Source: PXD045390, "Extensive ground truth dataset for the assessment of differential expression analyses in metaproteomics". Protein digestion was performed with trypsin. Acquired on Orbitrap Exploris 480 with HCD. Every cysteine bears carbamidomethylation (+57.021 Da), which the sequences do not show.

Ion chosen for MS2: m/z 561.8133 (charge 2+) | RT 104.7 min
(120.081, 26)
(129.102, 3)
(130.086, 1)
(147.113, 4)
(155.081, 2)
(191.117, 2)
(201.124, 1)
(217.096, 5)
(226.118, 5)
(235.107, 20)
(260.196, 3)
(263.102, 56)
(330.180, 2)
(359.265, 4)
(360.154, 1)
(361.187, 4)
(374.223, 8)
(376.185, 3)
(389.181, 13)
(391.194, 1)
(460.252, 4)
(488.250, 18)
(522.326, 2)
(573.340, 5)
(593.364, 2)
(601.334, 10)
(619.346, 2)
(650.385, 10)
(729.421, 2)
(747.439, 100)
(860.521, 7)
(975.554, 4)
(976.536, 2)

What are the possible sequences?
FDIPGAYVLK 0.99

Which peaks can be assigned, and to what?
imm F at 120.081, y(1)-H2O at 129.102, y(1)-NH3 at 130.086, y(1) at 147.113, internal PG at 155.081, internal PGA at 226.118, a(2) at 235.107, y(2) at 260.196, b(2) at 263.102, y(3) at 359.265, y(7)++ at 374.223, b(3) at 376.185, internal PGAY at 389.181, internal GAYV at 391.194, internal PGAYV at 488.250, y(4) at 522.326, y(5) at 593.364, internal PGAYVL at 601.334, y(6) at 650.385, y(7) at 747.439, y(8) at 860.521, y(9) at 975.554

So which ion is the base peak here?
At m/z 747.439: y(7), corresponding to the last 7 residues (PGAYVLK), charge 1+.